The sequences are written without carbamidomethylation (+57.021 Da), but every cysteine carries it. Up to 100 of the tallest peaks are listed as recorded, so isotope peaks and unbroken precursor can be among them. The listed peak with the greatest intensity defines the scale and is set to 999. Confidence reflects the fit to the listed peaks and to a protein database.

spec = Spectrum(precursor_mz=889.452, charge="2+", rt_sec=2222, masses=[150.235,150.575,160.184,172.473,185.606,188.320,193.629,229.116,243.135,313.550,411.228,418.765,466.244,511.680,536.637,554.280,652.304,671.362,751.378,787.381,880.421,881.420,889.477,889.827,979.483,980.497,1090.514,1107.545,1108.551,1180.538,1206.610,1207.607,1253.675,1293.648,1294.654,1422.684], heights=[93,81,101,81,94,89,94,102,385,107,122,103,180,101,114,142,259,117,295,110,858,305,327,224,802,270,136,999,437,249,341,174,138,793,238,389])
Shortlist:
1. LELESVQVEVADYAGR	very strong, 99%
PTMs: none | Matched intensity: 72% | Bonds covered: 10 of 15 | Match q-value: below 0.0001 | Source protein: Chromosome partition protein Smc (smc1, A0A0D8FW87) | Location: 449-464 | Neutral mass: 1776.889 Da | Residues whose order the peaks leave open: L1-E2, A11-D12, Y13-R16
Peaks accounted for:
| m/z | ion |
|---|---|
| 1107.545 | y10 |
| 880.421 | y8 |
| 979.483 | y9 |
| 1293.648 | y12 |
| 1108.551 | y10 isotope |
| 1422.684 | y13 |
| 243.135 | b2 |
| 1206.610 | y11 |
| 881.420 | y8 isotope |
| 751.378 | y7 |
| 652.304 | y6 |
| 1294.654 | y12 isotope |
| 466.244 | y4 |
| 1207.607 | y11 isotope |
| 554.280 | y10^2 |
| 1090.514 | y10-NH3 |
| 671.362 | b6 |

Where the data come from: Sample species: Ferrimicrobium acidiphilum DSM 19497. Conditions of this sample: strain: DSM 19497; material: cells. Digestion of the proteins employed trypsin. MS/MS on Orbitrap Fusion, fragmentation by HCD.